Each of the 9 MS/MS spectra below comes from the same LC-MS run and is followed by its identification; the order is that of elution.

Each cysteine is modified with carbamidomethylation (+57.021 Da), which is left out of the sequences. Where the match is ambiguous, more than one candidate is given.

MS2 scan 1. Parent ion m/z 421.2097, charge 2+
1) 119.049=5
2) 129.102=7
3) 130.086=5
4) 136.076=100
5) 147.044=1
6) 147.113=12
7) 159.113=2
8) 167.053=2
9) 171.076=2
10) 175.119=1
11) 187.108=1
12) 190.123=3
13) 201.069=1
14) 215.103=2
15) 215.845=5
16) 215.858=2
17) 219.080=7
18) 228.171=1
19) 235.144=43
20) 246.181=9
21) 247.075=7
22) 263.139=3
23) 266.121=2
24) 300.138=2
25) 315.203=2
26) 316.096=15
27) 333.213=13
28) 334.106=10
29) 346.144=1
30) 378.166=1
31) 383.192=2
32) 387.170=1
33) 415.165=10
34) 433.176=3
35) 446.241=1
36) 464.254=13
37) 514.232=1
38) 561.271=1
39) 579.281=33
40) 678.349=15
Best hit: YVDMSVK
Certainty: very high, 99%
Residues whose order the peaks leave open: none
Ion assignments:
1) 119.049=5 none
2) 129.102=7 y1-H2O
3) 130.086=5 y1-NH3
4) 136.076=100 Y immonium
5) 147.044=1 none
6) 147.113=12 y1
7) 159.113=2 internal SV-CO
8) 167.053=2 none
9) 171.076=2 none
10) 175.119=1 none
11) 187.108=1 internal SV
12) 190.123=3 none
13) 201.069=1 internal MS-H2O
14) 215.103=2 internal VD
15) 215.845=5 none
16) 215.858=2 none
17) 219.080=7 internal MS
18) 228.171=1 y2-H2O
19) 235.144=43 a2
20) 246.181=9 y2
21) 247.075=7 internal DM
22) 263.139=3 b2
23) 266.121=2 none
24) 300.138=2 none
25) 315.203=2 y3-H2O
26) 316.096=15 internal DMS-H2O
27) 333.213=13 y3
28) 334.106=10 internal DMS
29) 346.144=1 internal VDM
30) 378.166=1 b3
31) 383.192=2 none
32) 387.170=1 none
33) 415.165=10 none
34) 433.176=3 internal VDMS
35) 446.241=1 y4-H2O
36) 464.254=13 y4
37) 514.232=1 none
38) 561.271=1 y5-H2O
39) 579.281=33 y5
40) 678.349=15 y6

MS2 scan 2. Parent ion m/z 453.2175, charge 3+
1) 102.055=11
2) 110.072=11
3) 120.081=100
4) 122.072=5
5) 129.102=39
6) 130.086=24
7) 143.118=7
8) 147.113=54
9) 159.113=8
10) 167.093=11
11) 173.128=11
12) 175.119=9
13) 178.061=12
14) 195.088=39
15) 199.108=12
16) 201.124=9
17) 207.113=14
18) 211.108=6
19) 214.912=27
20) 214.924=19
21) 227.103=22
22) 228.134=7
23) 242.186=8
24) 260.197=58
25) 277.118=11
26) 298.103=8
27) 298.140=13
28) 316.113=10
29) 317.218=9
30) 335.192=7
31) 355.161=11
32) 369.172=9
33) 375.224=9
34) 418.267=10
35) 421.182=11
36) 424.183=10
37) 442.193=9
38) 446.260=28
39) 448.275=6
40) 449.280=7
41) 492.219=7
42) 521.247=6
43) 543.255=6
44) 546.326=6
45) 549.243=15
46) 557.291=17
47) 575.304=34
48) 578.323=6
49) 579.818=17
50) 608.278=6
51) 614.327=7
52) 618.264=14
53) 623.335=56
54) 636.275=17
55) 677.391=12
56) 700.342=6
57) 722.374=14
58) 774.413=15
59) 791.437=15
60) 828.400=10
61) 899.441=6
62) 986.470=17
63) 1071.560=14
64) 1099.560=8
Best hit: GHPEAGSFEADLK
Certainty: very high, 99%
Residues whose order the peaks leave open: G1-H2, P3-E4
Ion assignments:
1) 102.055=11 E immonium
2) 110.072=11 H immonium
3) 120.081=100 F immonium
4) 122.072=5 none
5) 129.102=39 y1-H2O
6) 130.086=24 y1-NH3
7) 143.118=7 none
8) 147.113=54 y1
9) 159.113=8 none
10) 167.093=11 a2
11) 173.128=11 none
12) 175.119=9 none
13) 178.061=12 none
14) 195.088=39 b2
15) 199.108=12 internal PE-CO
16) 201.124=9 none
17) 207.113=14 none
18) 211.108=6 none
19) 214.912=27 none
20) 214.924=19 none
21) 227.103=22 internal PE
22) 228.134=7 none
23) 242.186=8 y2-H2O
24) 260.197=58 y2
25) 277.118=11 internal FE
26) 298.103=8 internal EAD-H2O
27) 298.140=13 internal PEA
28) 316.113=10 internal EAD
29) 317.218=9 none
30) 335.192=7 none
31) 355.161=11 internal PEAG
32) 369.172=9 none
33) 375.224=9 y3
34) 418.267=10 none
35) 421.182=11 b4
36) 424.183=10 none
37) 442.193=9 internal PEAGS
38) 446.260=28 y4
39) 448.275=6 none
40) 449.280=7 none
41) 492.219=7 b5
42) 521.247=6 a6
43) 543.255=6 none
44) 546.326=6 none
45) 549.243=15 b6
46) 557.291=17 y5-H2O
47) 575.304=34 y5
48) 578.323=6 none
49) 579.818=17 none
50) 608.278=6 a7
51) 614.327=7 none
52) 618.264=14 b7-H2O
53) 623.335=56 none
54) 636.275=17 b7
55) 677.391=12 none
56) 700.342=6 none
57) 722.374=14 y6
58) 774.413=15 none
59) 791.437=15 none
60) 828.400=10 none
61) 899.441=6 none
62) 986.470=17 none
63) 1071.560=14 none
64) 1099.560=8 none
Probable second peptide in the scan: ISVREPMQTGIK (3+, m/z 453.59): b2 201.12, y3 317.22, y4 418.27, y5 546.33, y7 774.41, b10 1099.56

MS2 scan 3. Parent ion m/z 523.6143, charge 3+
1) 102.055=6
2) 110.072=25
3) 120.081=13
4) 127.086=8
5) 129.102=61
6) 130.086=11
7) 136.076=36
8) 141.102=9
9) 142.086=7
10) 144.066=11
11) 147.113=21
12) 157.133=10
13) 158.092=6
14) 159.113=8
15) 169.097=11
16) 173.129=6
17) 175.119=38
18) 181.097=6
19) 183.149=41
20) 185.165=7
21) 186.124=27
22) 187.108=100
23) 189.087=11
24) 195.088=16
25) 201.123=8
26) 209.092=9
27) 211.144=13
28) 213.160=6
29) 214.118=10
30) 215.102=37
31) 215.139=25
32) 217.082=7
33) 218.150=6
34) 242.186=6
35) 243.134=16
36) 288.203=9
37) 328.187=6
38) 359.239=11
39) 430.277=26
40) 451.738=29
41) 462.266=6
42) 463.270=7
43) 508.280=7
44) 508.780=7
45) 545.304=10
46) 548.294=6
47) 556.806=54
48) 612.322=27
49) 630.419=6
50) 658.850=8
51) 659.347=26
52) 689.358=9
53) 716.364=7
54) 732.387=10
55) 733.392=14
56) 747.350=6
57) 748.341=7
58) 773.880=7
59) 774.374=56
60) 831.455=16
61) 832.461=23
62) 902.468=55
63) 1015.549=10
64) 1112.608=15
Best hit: DVIEPIKDNDAAIR
Certainty: very high, 99%
Residues whose order the peaks leave open: D1-V2
Ion assignments:
1) 102.055=6 E immonium
2) 110.072=25 none
3) 120.081=13 none
4) 127.086=8 none
5) 129.102=61 none
6) 130.086=11 none
7) 136.076=36 none
8) 141.102=9 none
9) 142.086=7 none
10) 144.066=11 none
11) 147.113=21 none
12) 157.133=10 none
13) 158.092=6 y1-NH3
14) 159.113=8 none
15) 169.097=11 none
16) 173.129=6 none
17) 175.119=38 y1
18) 181.097=6 none
19) 183.149=41 internal PI-CO
20) 185.165=7 internal VI-CO
21) 186.124=27 none
22) 187.108=100 a2
23) 189.087=11 none
24) 195.088=16 none
25) 201.123=8 none
26) 209.092=9 none
27) 211.144=13 internal PI
28) 213.160=6 internal VI
29) 214.118=10 none
30) 215.102=37 b2
31) 215.139=25 internal IE-CO
32) 217.082=7 none
33) 218.150=6 none
34) 242.186=6 internal IK
35) 243.134=16 internal IE
36) 288.203=9 y2
37) 328.187=6 b3
38) 359.239=11 y3
39) 430.277=26 y4
40) 451.738=29 y8²⁺
41) 462.266=6 none
42) 463.270=7 none
43) 508.280=7 y9²⁺
44) 508.780=7 y9²⁺+i
45) 545.304=10 y5
46) 548.294=6 y10-NH3²⁺
47) 556.806=54 y10²⁺
48) 612.322=27 y11-H2O²⁺
49) 630.419=6 none
50) 658.850=8 none
51) 659.347=26 y6
52) 689.358=9 none
53) 716.364=7 none
54) 732.387=10 none
55) 733.392=14 none
56) 747.350=6 none
57) 748.341=7 none
58) 773.880=7 none
59) 774.374=56 y7
60) 831.455=16 none
61) 832.461=23 none
62) 902.468=55 y8
63) 1015.549=10 y9
64) 1112.608=15 y10

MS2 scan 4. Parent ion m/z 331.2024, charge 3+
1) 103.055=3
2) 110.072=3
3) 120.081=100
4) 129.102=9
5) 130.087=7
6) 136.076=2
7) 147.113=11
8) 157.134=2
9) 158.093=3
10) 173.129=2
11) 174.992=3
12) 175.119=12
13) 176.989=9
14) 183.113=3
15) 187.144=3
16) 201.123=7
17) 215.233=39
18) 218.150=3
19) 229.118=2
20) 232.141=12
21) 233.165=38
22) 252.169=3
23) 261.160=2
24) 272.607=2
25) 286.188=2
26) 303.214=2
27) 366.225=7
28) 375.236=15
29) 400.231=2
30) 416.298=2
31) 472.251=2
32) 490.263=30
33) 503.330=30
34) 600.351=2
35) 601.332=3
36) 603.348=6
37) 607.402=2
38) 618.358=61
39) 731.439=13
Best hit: LFLDSLRK
Certainty: very high, 99%
Residues whose order the peaks leave open: L1-F2
Ion assignments:
1) 103.055=3 none
2) 110.072=3 none
3) 120.081=100 F immonium
4) 129.102=9 y1-H2O
5) 130.087=7 y1-NH3
6) 136.076=2 none
7) 147.113=11 y1
8) 157.134=2 none
9) 158.093=3 none
10) 173.129=2 internal SL-CO
11) 174.992=3 none
12) 175.119=12 none
13) 176.989=9 none
14) 183.113=3 internal SL-H2O
15) 187.144=3 none
16) 201.123=7 internal SL
17) 215.233=39 none
18) 218.150=3 none
19) 229.118=2 internal LD
20) 232.141=12 none
21) 233.165=38 a2
22) 252.169=3 y4²⁺
23) 261.160=2 b2
24) 272.607=2 none
25) 286.188=2 y2-NH3
26) 303.214=2 y2
27) 366.225=7 y6²⁺
28) 375.236=15 none
29) 400.231=2 none
30) 416.298=2 y3
31) 472.251=2 internal DSLR
32) 490.263=30 none
33) 503.330=30 y4
34) 600.351=2 y5-H2O
35) 601.332=3 y5-NH3
36) 603.348=6 none
37) 607.402=2 none
38) 618.358=61 y5
39) 731.439=13 y6

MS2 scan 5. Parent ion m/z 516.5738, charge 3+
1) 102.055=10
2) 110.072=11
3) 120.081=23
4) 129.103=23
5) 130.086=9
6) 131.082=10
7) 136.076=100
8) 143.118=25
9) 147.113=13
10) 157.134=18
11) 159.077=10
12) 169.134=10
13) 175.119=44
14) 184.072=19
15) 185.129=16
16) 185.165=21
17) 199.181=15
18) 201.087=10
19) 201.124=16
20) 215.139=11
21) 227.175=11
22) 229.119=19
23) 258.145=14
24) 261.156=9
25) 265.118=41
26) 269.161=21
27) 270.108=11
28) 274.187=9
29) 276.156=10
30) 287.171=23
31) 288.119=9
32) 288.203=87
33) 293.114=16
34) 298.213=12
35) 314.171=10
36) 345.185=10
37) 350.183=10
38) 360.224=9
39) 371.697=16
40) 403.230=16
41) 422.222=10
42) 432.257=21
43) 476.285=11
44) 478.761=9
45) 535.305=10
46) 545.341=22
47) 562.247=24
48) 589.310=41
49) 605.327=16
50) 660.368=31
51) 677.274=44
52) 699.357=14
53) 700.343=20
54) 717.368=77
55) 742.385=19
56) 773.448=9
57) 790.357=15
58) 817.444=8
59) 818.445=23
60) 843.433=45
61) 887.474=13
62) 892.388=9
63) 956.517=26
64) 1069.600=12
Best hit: ASEVEEILDGNDEK
Certainty: high, 90%
Residues whose order the peaks leave open: A1-S2, V4-I7, G10-D12
Ion assignments:
1) 102.055=10 E immonium
2) 110.072=11 none
3) 120.081=23 none
4) 129.103=23 y1-H2O
5) 130.086=9 y1-NH3
6) 131.082=10 a2
7) 136.076=100 none
8) 143.118=25 none
9) 147.113=13 y1
10) 157.134=18 none
11) 159.077=10 b2
12) 169.134=10 none
13) 175.119=44 none
14) 184.072=19 none
15) 185.129=16 none
16) 185.165=21 none
17) 199.181=15 none
18) 201.087=10 none
19) 201.124=16 none
20) 215.139=11 none
21) 227.175=11 none
22) 229.119=19 none
23) 258.145=14 y2-H2O
24) 261.156=9 none
25) 265.118=41 none
26) 269.161=21 none
27) 270.108=11 b3-H2O
28) 274.187=9 none
29) 276.156=10 y2
30) 287.171=23 none
31) 288.119=9 b3
32) 288.203=87 none
33) 293.114=16 none
34) 298.213=12 none
35) 314.171=10 none
36) 345.185=10 none
37) 350.183=10 none
38) 360.224=9 none
39) 371.697=16 none
40) 403.230=16 none
41) 422.222=10 none
42) 432.257=21 none
43) 476.285=11 none
44) 478.761=9 none
45) 535.305=10 none
46) 545.341=22 none
47) 562.247=24 y5
48) 589.310=41 none
49) 605.327=16 none
50) 660.368=31 none
51) 677.274=44 y6
52) 699.357=14 none
53) 700.343=20 none
54) 717.368=77 none
55) 742.385=19 none
56) 773.448=9 none
57) 790.357=15 y7
58) 817.444=8 none
59) 818.445=23 none
60) 843.433=45 none
61) 887.474=13 none
62) 892.388=9 none
63) 956.517=26 none
64) 1069.600=12 none

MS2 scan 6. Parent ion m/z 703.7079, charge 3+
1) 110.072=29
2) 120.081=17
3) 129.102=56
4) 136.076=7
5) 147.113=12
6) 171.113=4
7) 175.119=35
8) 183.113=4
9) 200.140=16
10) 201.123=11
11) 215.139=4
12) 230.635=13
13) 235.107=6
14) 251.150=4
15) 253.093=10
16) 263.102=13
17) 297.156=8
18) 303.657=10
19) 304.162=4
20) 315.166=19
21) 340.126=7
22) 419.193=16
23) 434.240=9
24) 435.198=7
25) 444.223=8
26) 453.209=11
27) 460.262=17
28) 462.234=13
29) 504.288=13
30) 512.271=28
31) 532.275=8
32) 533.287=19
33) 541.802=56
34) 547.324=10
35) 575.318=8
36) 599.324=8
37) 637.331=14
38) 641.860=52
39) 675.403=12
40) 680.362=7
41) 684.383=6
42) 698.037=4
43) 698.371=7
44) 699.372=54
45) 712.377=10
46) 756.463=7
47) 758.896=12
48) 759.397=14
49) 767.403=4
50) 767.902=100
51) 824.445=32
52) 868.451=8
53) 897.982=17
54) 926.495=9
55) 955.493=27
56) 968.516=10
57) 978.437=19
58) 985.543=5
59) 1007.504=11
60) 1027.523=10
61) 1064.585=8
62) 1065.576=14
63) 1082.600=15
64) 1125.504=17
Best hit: AKDFIHDSLPPVLTDRER
Certainty: very high, 99%
Residues whose order the peaks leave open: A1-K2, S8-L9, P11-D15
Ion assignments:
1) 110.072=29 H immonium
2) 120.081=17 F immonium
3) 129.102=56 none
4) 136.076=7 none
5) 147.113=12 none
6) 171.113=4 none
7) 175.119=35 y1
8) 183.113=4 b2-NH3
9) 200.140=16 b2
10) 201.123=11 internal SL
11) 215.139=4 internal LT
12) 230.635=13 y3²⁺
13) 235.107=6 internal DF-CO
14) 251.150=4 internal IH
15) 253.093=10 internal HD
16) 263.102=13 internal DF
17) 297.156=8 b3-H2O
18) 303.657=10 none
19) 304.162=4 y2
20) 315.166=19 b3
21) 340.126=7 internal HDS
22) 419.193=16 none
23) 434.240=9 a4
24) 435.198=7 none
25) 444.223=8 b4-H2O
26) 453.209=11 internal IHDS
27) 460.262=17 y3
28) 462.234=13 b4
29) 504.288=13 none
30) 512.271=28 none
31) 532.275=8 none
32) 533.287=19 y9-NH3²⁺
33) 541.802=56 y9²⁺
34) 547.324=10 a5
35) 575.318=8 b5
36) 599.324=8 none
37) 637.331=14 y16³⁺
38) 641.860=52 y11²⁺
39) 675.403=12 none
40) 680.362=7 none
41) 684.383=6 a6
42) 698.037=4 prec-NH3³⁺
43) 698.371=7 prec-NH3³⁺+i
44) 699.372=54 y12²⁺
45) 712.377=10 b6
46) 756.463=7 none
47) 758.896=12 y13-H2O²⁺
48) 759.397=14 b14-NH3²⁺
49) 767.403=4 none
50) 767.902=100 none
51) 824.445=32 y14²⁺
52) 868.451=8 none
53) 897.982=17 y15²⁺
54) 926.495=9 none
55) 955.493=27 y16²⁺
56) 968.516=10 y8-NH3
57) 978.437=19 none
58) 985.543=5 y8
59) 1007.504=11 none
60) 1027.523=10 b9
61) 1064.585=8 y9-H2O
62) 1065.576=14 y9-NH3
63) 1082.600=15 y9
64) 1125.504=17 none

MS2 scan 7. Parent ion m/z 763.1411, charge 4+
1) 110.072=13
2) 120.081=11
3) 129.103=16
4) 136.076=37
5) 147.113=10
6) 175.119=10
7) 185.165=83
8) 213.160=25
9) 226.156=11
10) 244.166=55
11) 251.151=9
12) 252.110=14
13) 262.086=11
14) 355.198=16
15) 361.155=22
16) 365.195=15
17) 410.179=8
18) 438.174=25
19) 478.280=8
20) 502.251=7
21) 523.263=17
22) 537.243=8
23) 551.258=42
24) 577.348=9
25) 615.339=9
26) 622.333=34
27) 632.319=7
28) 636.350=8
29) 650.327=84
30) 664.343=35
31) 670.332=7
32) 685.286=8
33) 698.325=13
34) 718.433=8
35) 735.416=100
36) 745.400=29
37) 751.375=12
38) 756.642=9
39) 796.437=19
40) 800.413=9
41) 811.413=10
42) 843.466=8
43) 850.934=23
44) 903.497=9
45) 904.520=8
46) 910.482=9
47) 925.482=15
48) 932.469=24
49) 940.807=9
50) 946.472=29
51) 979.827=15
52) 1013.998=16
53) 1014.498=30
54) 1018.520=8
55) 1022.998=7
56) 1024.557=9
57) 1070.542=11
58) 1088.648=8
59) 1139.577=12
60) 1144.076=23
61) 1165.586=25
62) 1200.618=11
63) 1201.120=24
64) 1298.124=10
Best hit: LVGEGGHLFLYYTVENSRVYHLEEPK
Certainty: very high, 99%
Residues whose order the peaks leave open: L1-V2, G3-H7, V14-R18, V19-H21
Ion assignments:
1) 110.072=13 H immonium
2) 120.081=11 F immonium
3) 129.103=16 y1-H2O
4) 136.076=37 Y immonium
5) 147.113=10 y1
6) 175.119=10 none
7) 185.165=83 a2
8) 213.160=25 b2
9) 226.156=11 y2-H2O
10) 244.166=55 y2
11) 251.151=9 internal HL
12) 252.110=14 internal GGH
13) 262.086=11 none
14) 355.198=16 y3-H2O
15) 361.155=22 none
16) 365.195=15 internal GGHL
17) 410.179=8 none
18) 438.174=25 none
19) 478.280=8 none
20) 502.251=7 y4
21) 523.263=17 none
22) 537.243=8 none
23) 551.258=42 none
24) 577.348=9 none
25) 615.339=9 y5
26) 622.333=34 a7
27) 632.319=7 b7-H2O
28) 636.350=8 none
29) 650.327=84 b7
30) 664.343=35 none
31) 670.332=7 none
32) 685.286=8 none
33) 698.325=13 none
34) 718.433=8 none
35) 735.416=100 none
36) 745.400=29 b8-H2O
37) 751.375=12 none
38) 756.642=9 none
39) 796.437=19 none
40) 800.413=9 y13²⁺
41) 811.413=10 none
42) 843.466=8 none
43) 850.934=23 y14²⁺
44) 903.497=9 none
45) 904.520=8 none
46) 910.482=9 b9
47) 925.482=15 none
48) 932.469=24 y15²⁺
49) 940.807=9 none
50) 946.472=29 y24³⁺
51) 979.827=15 none
52) 1013.998=16 y16²⁺
53) 1014.498=30 y16²⁺+i
54) 1018.520=8 b18²⁺
55) 1022.998=7 none
56) 1024.557=9 none
57) 1070.542=11 y17²⁺
58) 1088.648=8 none
59) 1139.577=12 none
60) 1144.076=23 y18²⁺
61) 1165.586=25 none
62) 1200.618=11 y19²⁺
63) 1201.120=24 y19²⁺+i
64) 1298.124=10 none

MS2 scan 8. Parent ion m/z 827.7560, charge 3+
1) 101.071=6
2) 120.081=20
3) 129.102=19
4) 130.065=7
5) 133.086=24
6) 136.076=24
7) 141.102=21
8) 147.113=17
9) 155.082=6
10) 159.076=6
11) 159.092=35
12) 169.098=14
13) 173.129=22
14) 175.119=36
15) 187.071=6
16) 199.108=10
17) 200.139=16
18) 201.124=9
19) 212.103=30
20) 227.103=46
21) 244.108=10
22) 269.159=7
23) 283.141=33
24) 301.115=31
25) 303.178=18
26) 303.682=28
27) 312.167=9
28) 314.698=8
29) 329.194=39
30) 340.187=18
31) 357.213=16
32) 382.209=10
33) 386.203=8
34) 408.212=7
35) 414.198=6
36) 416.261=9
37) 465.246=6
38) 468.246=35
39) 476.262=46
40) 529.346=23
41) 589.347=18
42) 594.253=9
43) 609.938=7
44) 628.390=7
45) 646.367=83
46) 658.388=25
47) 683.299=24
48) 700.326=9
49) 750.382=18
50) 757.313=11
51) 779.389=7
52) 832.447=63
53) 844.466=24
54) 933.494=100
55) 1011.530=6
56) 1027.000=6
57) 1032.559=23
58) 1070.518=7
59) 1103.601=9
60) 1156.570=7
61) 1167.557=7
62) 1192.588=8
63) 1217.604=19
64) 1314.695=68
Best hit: GENITNAPELQPNAVTWGIFPGR
Certainty: very high, 99%
Residues whose order the peaks leave open: G1-E2, T5-A7, P8-Q11, P12-N13, P21-G22
Ion assignments:
1) 101.071=6 Q immonium
2) 120.081=20 F immonium
3) 129.102=19 none
4) 130.065=7 none
5) 133.086=24 none
6) 136.076=24 none
7) 141.102=21 internal AP-CO
8) 147.113=17 none
9) 155.082=6 internal PG
10) 159.076=6 a2
11) 159.092=35 W immonium
12) 169.098=14 internal AP
13) 173.129=22 internal VT-CO
14) 175.119=36 y1
15) 187.071=6 b2
16) 199.108=10 internal PE-CO
17) 200.139=16 none
18) 201.124=9 internal VT
19) 212.103=30 internal PN
20) 227.103=46 internal PE
21) 244.108=10 internal WG
22) 269.159=7 none
23) 283.141=33 internal NAP
24) 301.115=31 b3
25) 303.178=18 none
26) 303.682=28 none
27) 312.167=9 y3-NH3
28) 314.698=8 none
29) 329.194=39 y3
30) 340.187=18 internal PEL
31) 357.213=16 none
32) 382.209=10 internal PNAV
33) 386.203=8 a4
34) 408.212=7 y7-NH3²⁺
35) 414.198=6 b4
36) 416.261=9 none
37) 465.246=6 none
38) 468.246=35 internal PELQ
39) 476.262=46 y4
40) 529.346=23 none
41) 589.347=18 y5
42) 594.253=9 none
43) 609.938=7 none
44) 628.390=7 none
45) 646.367=83 y6
46) 658.388=25 none
47) 683.299=24 b7-NH3
48) 700.326=9 b7
49) 750.382=18 none
50) 757.313=11 none
51) 779.389=7 none
52) 832.447=63 y7
53) 844.466=24 none
54) 933.494=100 y8
55) 1011.530=6 none
56) 1027.000=6 none
57) 1032.559=23 y9
58) 1070.518=7 none
59) 1103.601=9 y10
60) 1156.570=7 none
61) 1167.557=7 b11
62) 1192.588=8 none
63) 1217.604=19 none
64) 1314.695=68 y12

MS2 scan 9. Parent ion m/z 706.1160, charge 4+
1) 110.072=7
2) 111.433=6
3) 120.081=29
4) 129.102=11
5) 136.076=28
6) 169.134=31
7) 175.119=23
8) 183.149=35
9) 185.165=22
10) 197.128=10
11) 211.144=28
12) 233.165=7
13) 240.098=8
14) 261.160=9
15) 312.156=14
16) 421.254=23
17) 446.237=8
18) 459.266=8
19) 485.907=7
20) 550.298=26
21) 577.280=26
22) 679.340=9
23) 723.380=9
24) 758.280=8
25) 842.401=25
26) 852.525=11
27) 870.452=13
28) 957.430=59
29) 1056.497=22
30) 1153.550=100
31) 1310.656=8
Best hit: VIFHPEFLSSTSPLLPVDYEEFVR
Certainty: high, 90%
Residues whose order the peaks leave open: V1-E6, L8-L15, F22-V23
Ion assignments:
1) 110.072=7 H immonium
2) 111.433=6 none
3) 120.081=29 F immonium
4) 129.102=11 none
5) 136.076=28 Y immonium
6) 169.134=31 internal PV-CO
7) 175.119=23 y1
8) 183.149=35 internal PL-CO
9) 185.165=22 a2
10) 197.128=10 internal PV
11) 211.144=28 internal PL
12) 233.165=7 internal IF-CO
13) 240.098=8 none
14) 261.160=9 internal IF
15) 312.156=14 internal PVD
16) 421.254=23 y3
17) 446.237=8 none
18) 459.266=8 none
19) 485.907=7 none
20) 550.298=26 y4
21) 577.280=26 y9²⁺
22) 679.340=9 y5
23) 723.380=9 b6
24) 758.280=8 none
25) 842.401=25 y6
26) 852.525=11 none
27) 870.452=13 b7
28) 957.430=59 y7
29) 1056.497=22 y8
30) 1153.550=100 y9
31) 1310.656=8 none

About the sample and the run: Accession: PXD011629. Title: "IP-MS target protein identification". The enzyme used for digestion was trypsin. Ion dissociation was performed by HCD.